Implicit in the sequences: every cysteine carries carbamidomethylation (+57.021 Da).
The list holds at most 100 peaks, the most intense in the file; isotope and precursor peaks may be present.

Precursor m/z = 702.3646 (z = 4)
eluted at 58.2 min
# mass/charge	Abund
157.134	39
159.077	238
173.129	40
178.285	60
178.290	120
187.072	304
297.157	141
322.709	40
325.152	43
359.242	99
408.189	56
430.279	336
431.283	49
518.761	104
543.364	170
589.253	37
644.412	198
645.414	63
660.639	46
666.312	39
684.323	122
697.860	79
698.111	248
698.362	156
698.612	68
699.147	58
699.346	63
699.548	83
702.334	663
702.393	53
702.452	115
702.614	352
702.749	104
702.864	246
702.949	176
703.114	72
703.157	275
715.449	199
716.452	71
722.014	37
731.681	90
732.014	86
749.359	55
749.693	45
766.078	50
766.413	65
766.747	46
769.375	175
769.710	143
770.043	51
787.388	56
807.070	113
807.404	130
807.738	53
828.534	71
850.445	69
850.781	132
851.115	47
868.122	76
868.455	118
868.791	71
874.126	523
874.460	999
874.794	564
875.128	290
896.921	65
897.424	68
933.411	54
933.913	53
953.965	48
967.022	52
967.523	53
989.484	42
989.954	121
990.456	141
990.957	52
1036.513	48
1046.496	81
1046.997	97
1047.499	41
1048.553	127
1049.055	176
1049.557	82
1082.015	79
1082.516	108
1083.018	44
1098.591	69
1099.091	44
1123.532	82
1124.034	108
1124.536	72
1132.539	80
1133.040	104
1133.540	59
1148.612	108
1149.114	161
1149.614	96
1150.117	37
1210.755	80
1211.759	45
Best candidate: GEAN[Ammonia-loss]GVTVYDDFAHHPTAILATLAALR
Reliability: 70%
Precursor neutral mass: 2805.429 Da
Fragment matches:
| m/z | ion |
|---|---|
| 159.077 | a2 |
| 187.072 | b2 |
| 322.709 | y6++ |
| 325.152 | int(AN[Ammonia-loss]GV) |
| 359.242 | y3 |
| 430.279 | y4 |
| 431.283 | y4 iso1 |
| 543.364 | y5 |
| 644.412 | y6 |
| 645.414 | y6 iso1 |
| 697.860 | precursor-H2O++++ |
| 698.111 | precursor-NH3++++ |
| 698.362 | precursor-NH3++++ iso1 |
| 698.612 | precursor-NH3++++ iso2 |
| 715.449 | y7 |
| 716.452 | y7 iso1 |
| 766.078 | y21+++ |
| 766.413 | y21+++ iso1 |
| 766.747 | y21+++ iso2 |
| 828.534 | y8 |
| 850.445 | y24+++ |
| 850.781 | y24+++ iso1 |
| 851.115 | y24+++ iso2 |
| 874.126 | y25+++ |
| 874.460 | y25+++ iso1 |
| 874.794 | y25+++ iso2 |
| 875.128 | y25+++ iso3 |
| 933.411 | b18++ |
| 933.913 | b18++ iso1 |
| 967.022 | y18++ |
| 967.523 | y18++ iso1 |
| 989.954 | b19++ |
| 990.456 | b19++ iso1 |
| 990.957 | b19++ iso2 |
| 1046.496 | b20++ |
| 1046.997 | b20++ iso1 |
| 1047.499 | b20++ iso2 |
| 1048.553 | y19++ |
| 1049.055 | y19++ iso1 |
| 1049.557 | y19++ iso2 |
| 1082.015 | b21++ |
| 1082.516 | b21++ iso1 |
| 1083.018 | b21++ iso2 |
| 1123.532 | b22-H2O++ |
| 1124.034 | b22-H2O++ iso1 |
| 1124.536 | b22-H2O++ iso2 |
| 1132.539 | b22++ |
| 1133.040 | b22++ iso1 |
| 1133.540 | b22++ iso2 |
| 1148.612 | y21++ |
| 1149.114 | y21++ iso1 |
| 1149.614 | y21++ iso2 |
| 1150.117 | y21++ iso3 |
| 1210.755 | y12 |
| 1211.759 | y12 iso1 |

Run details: The biological material was derived from Escherichia coli. Experimental condition: fraction: peptide SEC fraction 6. Peptides were generated by digestion with trypsin. Fragmentation: HCD; instrument: Orbitrap Fusion Lumos.